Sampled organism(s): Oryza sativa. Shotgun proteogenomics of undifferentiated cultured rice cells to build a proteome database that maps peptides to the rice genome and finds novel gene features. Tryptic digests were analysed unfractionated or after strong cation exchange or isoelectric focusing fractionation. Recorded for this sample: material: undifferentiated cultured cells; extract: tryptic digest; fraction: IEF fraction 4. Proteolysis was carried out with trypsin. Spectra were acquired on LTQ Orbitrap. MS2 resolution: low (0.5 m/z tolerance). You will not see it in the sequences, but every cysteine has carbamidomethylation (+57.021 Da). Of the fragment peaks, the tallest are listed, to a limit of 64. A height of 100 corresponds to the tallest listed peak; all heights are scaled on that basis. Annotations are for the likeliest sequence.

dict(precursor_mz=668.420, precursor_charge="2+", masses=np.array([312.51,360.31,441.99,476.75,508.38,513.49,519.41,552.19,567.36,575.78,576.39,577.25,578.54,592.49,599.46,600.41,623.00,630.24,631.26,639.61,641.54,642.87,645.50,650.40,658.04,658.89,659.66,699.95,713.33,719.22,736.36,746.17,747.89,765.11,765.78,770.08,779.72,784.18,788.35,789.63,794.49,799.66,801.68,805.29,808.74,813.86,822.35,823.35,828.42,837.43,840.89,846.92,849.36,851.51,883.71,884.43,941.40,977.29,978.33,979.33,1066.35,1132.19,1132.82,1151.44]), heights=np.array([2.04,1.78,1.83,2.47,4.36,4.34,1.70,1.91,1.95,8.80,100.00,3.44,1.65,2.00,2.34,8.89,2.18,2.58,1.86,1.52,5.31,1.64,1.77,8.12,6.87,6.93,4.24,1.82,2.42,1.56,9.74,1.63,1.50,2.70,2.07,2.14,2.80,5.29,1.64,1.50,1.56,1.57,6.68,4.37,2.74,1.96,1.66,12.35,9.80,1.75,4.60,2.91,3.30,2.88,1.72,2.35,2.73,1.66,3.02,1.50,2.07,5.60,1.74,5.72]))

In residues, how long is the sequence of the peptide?
Length: 13 residues.

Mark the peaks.
* 576.39 = y11^2
* 823.35 = b8
* 828.42 = y8
* 736.36 = b7
* 600.41 = y6
* 805.29 = b8-H2O
* 508.38 = b5
* 941.40 = y9
* 713.33 = y7

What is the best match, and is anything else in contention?
AIPLIDISPLVGK
ID confidence: near certain, 99%

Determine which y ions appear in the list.
y6, y7, y8, y9 and y11.

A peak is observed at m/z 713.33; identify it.
Ion y7 is the peak at m/z 713.33: the last 7 residues (ISPLVGK), charge 1+.

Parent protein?
Homoarginine-6-hydroxylase 2-ODD-233 (2ODD33, Q6K332), residues 7 to 19.